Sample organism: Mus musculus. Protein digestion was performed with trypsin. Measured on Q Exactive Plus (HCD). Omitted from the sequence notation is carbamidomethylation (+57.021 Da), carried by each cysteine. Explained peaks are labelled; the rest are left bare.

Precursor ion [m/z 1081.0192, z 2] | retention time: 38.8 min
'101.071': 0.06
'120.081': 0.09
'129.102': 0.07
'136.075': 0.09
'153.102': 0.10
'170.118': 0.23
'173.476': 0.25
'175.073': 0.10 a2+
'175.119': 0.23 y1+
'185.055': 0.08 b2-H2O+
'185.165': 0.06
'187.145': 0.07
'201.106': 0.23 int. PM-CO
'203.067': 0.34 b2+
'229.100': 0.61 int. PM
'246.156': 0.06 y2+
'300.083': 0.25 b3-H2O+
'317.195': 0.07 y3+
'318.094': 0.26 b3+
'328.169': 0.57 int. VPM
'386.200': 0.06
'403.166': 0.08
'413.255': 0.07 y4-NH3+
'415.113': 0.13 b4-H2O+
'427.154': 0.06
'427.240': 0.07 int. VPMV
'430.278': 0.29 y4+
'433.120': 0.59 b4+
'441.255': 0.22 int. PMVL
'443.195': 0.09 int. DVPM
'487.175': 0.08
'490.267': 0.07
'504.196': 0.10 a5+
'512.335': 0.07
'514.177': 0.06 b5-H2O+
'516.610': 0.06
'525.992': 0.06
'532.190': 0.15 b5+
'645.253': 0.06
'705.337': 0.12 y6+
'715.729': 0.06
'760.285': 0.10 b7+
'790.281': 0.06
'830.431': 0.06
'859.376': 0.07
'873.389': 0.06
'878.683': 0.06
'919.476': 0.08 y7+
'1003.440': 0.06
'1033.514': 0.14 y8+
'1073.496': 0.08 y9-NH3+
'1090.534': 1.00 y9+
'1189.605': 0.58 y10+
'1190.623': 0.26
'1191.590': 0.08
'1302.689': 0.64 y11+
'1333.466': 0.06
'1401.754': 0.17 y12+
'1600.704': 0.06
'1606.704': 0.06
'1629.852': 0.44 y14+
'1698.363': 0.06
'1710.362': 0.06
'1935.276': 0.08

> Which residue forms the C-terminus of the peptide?
Residue: arginine (R).

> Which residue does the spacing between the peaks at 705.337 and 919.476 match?
The separation is 214.139, consistent with lysine (K) with hydroxyisobutyrylation at residue mass 214.132.

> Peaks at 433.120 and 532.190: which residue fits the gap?
The residue matching the gap of 99.070 is valine (V), residue mass 99.068.

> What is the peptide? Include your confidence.
1) DSDDVPMVLVGNK(hib)CDLAAR: 0.90

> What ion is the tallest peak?
m/z 1090.534 corresponds to y9+, i.e. the last 9 residues (GNKCDLAAR), charge 1+.

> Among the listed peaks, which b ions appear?
b2, b3, b4, b5 and b7.